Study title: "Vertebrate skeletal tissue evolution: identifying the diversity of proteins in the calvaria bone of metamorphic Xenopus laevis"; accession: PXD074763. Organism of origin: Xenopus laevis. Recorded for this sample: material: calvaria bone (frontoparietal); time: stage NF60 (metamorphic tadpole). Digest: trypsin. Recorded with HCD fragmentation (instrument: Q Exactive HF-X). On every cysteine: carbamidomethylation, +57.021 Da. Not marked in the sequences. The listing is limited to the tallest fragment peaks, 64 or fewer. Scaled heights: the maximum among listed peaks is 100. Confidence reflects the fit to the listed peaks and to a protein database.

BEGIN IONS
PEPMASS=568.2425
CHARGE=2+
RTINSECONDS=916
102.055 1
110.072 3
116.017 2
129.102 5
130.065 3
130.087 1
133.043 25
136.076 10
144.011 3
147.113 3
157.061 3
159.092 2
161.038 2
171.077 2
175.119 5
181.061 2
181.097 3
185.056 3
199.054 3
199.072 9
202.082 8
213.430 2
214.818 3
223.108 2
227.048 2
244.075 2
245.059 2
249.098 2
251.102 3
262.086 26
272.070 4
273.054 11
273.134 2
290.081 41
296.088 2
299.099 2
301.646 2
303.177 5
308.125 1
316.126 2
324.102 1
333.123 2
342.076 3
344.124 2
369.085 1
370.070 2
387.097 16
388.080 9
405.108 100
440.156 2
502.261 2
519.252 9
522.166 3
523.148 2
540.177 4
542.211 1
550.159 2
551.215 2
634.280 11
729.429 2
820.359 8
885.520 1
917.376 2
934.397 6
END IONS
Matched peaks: y_1 +R 175.119; y_2 +Q 303.177; y_4 +SE 519.252; y_5 +D 634.280; y_6 +W 820.359; y_7 +N 934.397; b_2 +SN 202.082; b_3 +N 316.126; y_7-NH3 917.376; b_2-NH3 185.056; b_3-NH3 299.099; immonium E 102.055; immonium W 159.092
Best match: SNNWDSEQR - almost certain, 99%
Chemical formula: C45H66N16O19; Monoisotopic mass: 1134.4690 Da; Mass error: +1.3 ppm; Matched intensity: 16%; Backbone bonds with an ion: 6 of 8; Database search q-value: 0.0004; Observed mass: 1134.470 Da; Stretches of unproven order: S1-N2, S6-E7